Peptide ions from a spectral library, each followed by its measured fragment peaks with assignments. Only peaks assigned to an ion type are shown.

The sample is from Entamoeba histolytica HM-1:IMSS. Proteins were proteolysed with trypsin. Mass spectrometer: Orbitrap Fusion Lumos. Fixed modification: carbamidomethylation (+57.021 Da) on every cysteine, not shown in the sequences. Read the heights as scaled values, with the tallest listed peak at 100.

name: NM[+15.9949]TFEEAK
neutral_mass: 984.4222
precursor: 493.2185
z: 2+
peakList:
  218.150: 100  # y2
  623.303: 78  # y5
  724.350: 76  # y6
  147.113: 66  # y1
  129.102: 65  # y1-H2O
  262.085: 51  # b2
  476.235: 48  # y4
  130.086: 35  # y1-NH3
  329.181: 31  # y3-H2O
  347.193: 29  # y3
  706.340: 18  # y6-H2O
  198.087: 16  # b2-CH4SO
  120.081: 15  # immonium F
  458.225: 15  # y4-H2O
  353.675: 14  # y6-H2O^2+
  245.059: 13  # b2-NH3
  221.129: 10  # internal-TF-CO
  249.123: 10  # internal-TF
  259.092: 10  # internal-EE
Confidence: high, 99%

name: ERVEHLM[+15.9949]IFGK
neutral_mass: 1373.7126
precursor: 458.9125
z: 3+
peakList:
  147.113: 100  # y1
  456.224: 36  # b7^2+
  651.320: 24  # b5
  326.164: 19  # b5^2+
  382.706: 15  # b6^2+
  514.260: 15  # b4
  437.913: 14  # precursor-CH4SO^3+ isotope
  437.580: 13  # precursor-CH4SO^3+
  351.203: 11  # y3
  204.134: 9  # y2
  547.324: 9  # y5-CH4SO
Confidence: high, 98%

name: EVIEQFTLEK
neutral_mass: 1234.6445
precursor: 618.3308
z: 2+
peakList:
  201.123: 100  # a2
  894.456: 60  # y7
  229.118: 41  # b2
  1007.540: 39  # y8
  765.413: 29  # y6
  637.356: 29  # y5
  490.288: 22  # y4
  215.139: 22  # internal-TL
  147.113: 21  # y1
  129.102: 21  # y1-H2O
  243.134: 21  # internal-IE
  876.445: 16  # y7-H2O
  211.108: 15  # b2-H2O
  748.391: 14  # y6-NH3
  389.240: 14  # y3
  276.155: 13  # y2
  130.086: 12  # y1-NH3
  258.145: 11  # y2-H2O
  187.144: 9  # internal-TL-CO
  324.192: 9  # b3-H2O
  240.098: 9  # internal-EQ-H2O
  747.404: 8  # y6-H2O
  371.193: 7  # internal-IEQ
  258.109: 7  # internal-EQ
Confidence: high, 99%